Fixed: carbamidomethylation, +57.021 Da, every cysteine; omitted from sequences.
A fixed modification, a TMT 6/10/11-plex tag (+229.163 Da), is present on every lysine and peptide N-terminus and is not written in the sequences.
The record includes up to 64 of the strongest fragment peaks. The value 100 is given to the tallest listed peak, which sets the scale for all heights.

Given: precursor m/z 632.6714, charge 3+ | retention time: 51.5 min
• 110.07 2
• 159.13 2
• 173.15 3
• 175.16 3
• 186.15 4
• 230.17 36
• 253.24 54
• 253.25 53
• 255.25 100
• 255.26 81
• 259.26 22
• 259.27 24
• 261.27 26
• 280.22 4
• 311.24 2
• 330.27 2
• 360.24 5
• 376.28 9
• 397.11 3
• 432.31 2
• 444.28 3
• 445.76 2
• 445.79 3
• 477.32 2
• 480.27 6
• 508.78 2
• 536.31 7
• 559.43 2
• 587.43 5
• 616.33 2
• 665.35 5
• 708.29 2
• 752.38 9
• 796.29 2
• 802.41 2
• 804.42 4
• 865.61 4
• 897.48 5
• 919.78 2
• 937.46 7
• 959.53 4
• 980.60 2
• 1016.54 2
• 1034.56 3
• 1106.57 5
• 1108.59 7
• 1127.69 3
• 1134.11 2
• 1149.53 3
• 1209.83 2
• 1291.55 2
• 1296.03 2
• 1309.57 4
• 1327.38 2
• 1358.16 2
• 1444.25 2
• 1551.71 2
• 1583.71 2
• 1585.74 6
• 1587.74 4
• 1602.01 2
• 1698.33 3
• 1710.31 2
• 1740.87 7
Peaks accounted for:
m/z 376.28: y1 +K
m/z 536.31: y2 +C
m/z 665.35: y3 +E
m/z 752.38: y4 +S
m/z 937.46: y6 +GQ
m/z 1149.53: y8 +PD
m/z 1309.57: y9 +C
m/z 587.43: b1 +K
m/z 959.53: b4 +CPD
m/z 480.27: b4²⁺
m/z 1016.54: b5 +G
m/z 508.78: b5²⁺
m/z 616.33: b7²⁺ +QS
m/z 1291.55: y9-H2O
m/z 559.43: a1
m/z 230.17: intact tag
ID: KCPDGQSECK (0.90)
PTMs: only the fixed ones
Calculated monoisotopic mass: 1894.9850 Da
Precursor error: +3.9 ppm
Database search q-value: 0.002
Specificity: one end was not made by the enzyme
Order not fixed by the main ion series: P3-D4

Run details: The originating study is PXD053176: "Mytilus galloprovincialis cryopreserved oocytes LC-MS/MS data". The sample was obtained from Mytilus galloprovincialis. Peptides were produced with trypsin as the protease. Instrument used: LTQ Orbitrap Elite.